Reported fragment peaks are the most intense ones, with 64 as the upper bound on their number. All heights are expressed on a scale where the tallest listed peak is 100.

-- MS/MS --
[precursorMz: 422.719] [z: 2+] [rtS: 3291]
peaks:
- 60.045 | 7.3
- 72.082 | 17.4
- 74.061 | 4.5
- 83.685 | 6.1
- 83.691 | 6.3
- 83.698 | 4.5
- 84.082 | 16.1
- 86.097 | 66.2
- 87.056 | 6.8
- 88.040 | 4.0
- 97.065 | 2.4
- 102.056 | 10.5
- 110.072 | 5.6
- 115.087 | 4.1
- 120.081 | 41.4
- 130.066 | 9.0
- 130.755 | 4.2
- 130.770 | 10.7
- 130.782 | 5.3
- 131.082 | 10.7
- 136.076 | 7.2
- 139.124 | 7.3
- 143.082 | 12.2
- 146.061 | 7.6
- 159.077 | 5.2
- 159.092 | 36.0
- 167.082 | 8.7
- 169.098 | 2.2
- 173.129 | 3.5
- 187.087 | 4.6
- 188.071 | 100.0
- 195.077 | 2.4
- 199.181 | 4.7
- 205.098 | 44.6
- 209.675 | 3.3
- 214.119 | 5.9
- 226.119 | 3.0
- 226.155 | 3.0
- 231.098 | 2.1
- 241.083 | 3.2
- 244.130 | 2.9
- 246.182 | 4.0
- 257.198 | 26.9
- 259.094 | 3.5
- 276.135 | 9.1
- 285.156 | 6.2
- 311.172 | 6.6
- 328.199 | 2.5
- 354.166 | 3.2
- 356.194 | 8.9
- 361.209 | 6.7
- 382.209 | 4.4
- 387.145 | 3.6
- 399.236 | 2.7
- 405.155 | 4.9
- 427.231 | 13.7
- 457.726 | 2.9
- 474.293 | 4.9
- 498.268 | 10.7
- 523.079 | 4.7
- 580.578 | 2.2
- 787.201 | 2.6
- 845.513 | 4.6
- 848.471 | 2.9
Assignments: 205.098 = y1, 276.135 = y2, 143.082 = b2, 214.119 = b3, 285.156 = b4, 356.194 = b5, 427.231 = b6, 498.268 = b7, 187.087 = y1-18, 115.087 = a2, 328.199 = a5, 399.236 = a6, 159.092 = immonium W
Likeliest peptide: AAAAAAAAAW - 99%
Mods: none; Explained intensity: 25%; Bonds covered: 8 of 9; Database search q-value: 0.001; Observed mass: 843.423 Da

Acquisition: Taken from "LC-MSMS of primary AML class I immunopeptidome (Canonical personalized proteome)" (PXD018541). Source organism: Homo sapiens. Sample conditions: material: leukemic blasts; clinical group: acute myeloid leukemia; extract: MHC class I peptides. There was no protease digestion in this experiment. Analysis was carried out on Q Exactive HF.